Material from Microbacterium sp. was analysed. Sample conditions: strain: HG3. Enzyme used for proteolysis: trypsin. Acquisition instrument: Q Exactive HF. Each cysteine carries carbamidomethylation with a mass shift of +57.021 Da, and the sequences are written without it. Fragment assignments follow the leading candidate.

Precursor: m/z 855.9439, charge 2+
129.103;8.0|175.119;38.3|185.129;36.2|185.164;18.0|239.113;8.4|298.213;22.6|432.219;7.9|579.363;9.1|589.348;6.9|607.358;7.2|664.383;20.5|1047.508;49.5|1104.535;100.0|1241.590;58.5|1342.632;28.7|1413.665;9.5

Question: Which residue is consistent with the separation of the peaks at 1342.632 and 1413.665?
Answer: The separation is 71.033, consistent with alanine (A) at residue mass 71.037.

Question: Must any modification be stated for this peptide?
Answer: No, none to report.

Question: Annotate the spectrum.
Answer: 175.12: y1 | 185.13: b2 | 239.11: internal TH | 298.21: b3 | 432.22: y4 | 579.36: a6 | 589.35: b6-H2O | 607.36: b6 | 664.38: b7 | 1047.51: y9 | 1104.54: y10 | 1241.59: y11 | 1342.63: y12 | 1413.67: y13

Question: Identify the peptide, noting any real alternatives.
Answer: ALLATHGPELFEAADR
Confidence: 99%

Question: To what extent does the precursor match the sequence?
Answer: Expected m/z 855.9441; deviation -0.3 ppm.

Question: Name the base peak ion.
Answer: m/z 1104.535 represents y10, namely the last 10 residues (GPELFEAADR), charge 1+.

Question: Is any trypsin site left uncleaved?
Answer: Zero missed sites.